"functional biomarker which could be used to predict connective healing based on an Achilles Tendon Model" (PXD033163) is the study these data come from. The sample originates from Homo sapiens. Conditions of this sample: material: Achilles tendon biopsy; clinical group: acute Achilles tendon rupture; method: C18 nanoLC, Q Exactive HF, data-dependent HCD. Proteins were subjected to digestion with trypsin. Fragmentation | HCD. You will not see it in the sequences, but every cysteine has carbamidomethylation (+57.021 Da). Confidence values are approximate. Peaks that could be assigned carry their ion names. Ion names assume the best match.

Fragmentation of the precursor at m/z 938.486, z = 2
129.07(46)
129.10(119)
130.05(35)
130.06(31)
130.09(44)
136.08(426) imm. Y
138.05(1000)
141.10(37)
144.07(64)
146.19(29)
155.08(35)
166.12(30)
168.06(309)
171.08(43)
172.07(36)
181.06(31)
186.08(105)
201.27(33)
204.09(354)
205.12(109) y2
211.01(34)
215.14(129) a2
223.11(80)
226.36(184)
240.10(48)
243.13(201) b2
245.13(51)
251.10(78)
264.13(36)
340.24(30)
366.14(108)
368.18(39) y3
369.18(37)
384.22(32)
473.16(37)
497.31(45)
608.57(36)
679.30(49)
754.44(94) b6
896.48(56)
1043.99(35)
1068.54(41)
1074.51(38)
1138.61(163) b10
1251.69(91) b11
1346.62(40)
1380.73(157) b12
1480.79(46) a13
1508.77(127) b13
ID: LELELRPTGEIEQYSV (probable, 90%)
Formula: C83H134N20O29; Theoretical neutral mass: 1874.9626 Da; Intensity explained: 31%; Cleavages seen: 7 of 15; Organism: Homo sapiens; Order taken from the database: L1-E2, L3-R6, P7-E10, S15-V16